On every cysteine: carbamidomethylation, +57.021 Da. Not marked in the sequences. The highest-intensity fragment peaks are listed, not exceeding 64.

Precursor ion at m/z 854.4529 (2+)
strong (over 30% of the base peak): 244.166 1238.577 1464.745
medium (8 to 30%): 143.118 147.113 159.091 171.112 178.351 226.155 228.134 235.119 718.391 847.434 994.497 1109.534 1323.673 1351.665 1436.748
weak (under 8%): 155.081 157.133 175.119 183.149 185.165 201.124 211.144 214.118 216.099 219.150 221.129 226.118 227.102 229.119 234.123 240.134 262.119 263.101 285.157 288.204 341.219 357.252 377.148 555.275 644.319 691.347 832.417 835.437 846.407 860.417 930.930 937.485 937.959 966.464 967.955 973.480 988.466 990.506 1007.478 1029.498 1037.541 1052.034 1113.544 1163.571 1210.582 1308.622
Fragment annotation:
  147.113 y1
  244.166 y2
  357.252 y3
  990.506 y8
  718.391 b6
  847.434 b7
  994.497 b8
  1109.534 b9
  555.275 b9 2+
  1238.577 b10
  1351.665 b11
  1464.745 b12
  226.155 y2-H2O
  973.480 y8-NH3
  644.319 y11-H2O 2+
  1210.582 a10
  1323.673 a11
  1436.748 a12
  183.149 int LP-CO
  201.124 int IS
  211.144 int LP
Leading candidate: RVFISDEFDELLPK (99%)
Chemical formula: C79H122N18O24
Calculated monoisotopic mass: 1706.8879 Da
Error: +1.9 ppm
Explained intensity: 58%
Bonds covered: 8 of 13
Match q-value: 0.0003
Neutral mass: 1706.891 Da
Stretches of unproven order: R1-D6

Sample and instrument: The origin of the sample is Arabidopsis thaliana. Conditions of this sample: material: whole seedlings; time: 11 days old. The digestion used trypsin. MS2 spectra: HCD, acquired on Orbitrap Fusion Lumos.